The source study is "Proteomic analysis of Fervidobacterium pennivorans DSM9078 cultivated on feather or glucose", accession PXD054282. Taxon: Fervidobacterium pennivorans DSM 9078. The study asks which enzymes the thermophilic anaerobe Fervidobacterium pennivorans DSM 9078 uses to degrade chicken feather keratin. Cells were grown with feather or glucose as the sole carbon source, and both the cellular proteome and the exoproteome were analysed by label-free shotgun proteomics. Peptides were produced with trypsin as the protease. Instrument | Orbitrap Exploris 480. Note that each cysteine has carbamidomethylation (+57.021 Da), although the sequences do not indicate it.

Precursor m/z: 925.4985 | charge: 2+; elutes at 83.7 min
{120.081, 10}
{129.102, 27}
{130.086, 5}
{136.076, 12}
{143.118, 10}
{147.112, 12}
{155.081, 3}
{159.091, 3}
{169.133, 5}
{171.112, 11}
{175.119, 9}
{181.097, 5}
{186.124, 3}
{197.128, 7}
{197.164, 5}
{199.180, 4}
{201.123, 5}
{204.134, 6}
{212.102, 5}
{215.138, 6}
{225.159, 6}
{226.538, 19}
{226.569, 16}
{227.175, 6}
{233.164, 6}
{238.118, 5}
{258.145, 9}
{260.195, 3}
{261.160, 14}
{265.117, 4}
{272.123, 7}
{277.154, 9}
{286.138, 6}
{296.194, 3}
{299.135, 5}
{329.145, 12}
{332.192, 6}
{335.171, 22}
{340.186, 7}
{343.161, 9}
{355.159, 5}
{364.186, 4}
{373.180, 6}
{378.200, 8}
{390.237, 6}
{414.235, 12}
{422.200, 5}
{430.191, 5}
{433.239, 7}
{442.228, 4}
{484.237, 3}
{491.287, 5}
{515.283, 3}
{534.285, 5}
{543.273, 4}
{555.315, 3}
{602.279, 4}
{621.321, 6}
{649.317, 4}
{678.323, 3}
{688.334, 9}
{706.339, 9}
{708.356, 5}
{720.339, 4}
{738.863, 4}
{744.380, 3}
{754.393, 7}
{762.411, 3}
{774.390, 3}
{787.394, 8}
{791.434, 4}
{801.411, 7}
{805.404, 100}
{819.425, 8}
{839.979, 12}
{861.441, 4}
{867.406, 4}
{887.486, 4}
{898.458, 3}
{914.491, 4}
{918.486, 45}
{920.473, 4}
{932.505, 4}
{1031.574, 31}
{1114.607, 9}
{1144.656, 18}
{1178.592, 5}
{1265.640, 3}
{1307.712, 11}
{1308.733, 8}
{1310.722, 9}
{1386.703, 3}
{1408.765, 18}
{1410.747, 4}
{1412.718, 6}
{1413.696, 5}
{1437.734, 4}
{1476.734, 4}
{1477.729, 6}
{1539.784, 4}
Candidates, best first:
#1 GIDGVTYLIIPSSTTGAGK: very strong, 99%
Modified residues: none
Elemental formula: C82H136N20O28
Calculated mass: 1848.9833 Da
Mass error: -0.5 ppm
Share of listed intensity explained: 59%
Bonds covered: 16 of 18
Organism: Fervidobacterium pennivorans
Neutral mass: 1848.982 Da
Order taken from the database: G1-I2, G16-A17
Peaks accounted for: y_1-H2O+ at 129.102; y_1-NH3+ at 130.086; imm(Y) at 136.076; a_2+ at 143.118; y_1+ at 147.112; b_2+ at 171.112; y_2-H2O+ at 186.124; int. LI-CO at 199.180; int. VT at 201.123; y_2+ at 204.134; int. LI at 227.175; a_3+ at 258.145; int. TY at 265.117; int. DGV at 272.123; int. YL at 277.154; b_3+ at 286.138; y_4+ at 332.192; b_4+ at 343.161; int. VTY at 364.186; int. TYL at 378.200; int. YLI at 390.237; a_5+ at 414.235; y_5+ at 433.239; b_5+ at 442.228; int. TYLI at 491.287; a_6+ at 515.283; y_6+ at 534.285; b_6+ at 543.273; y_7+ at 621.321; b_7-H2O+ at 688.334; b_7+ at 706.339; y_8+ at 708.356; y_9-H2O+ at 787.394; b_8-H2O+ at 801.411; y_9+ at 805.404; b_8+ at 819.425; b_9-H2O+ at 914.491; y_10+ at 918.486; b_9+ at 932.505; y_11+ at 1031.574; y_12+ at 1144.656; y_13+ at 1307.712; y_14+ at 1408.765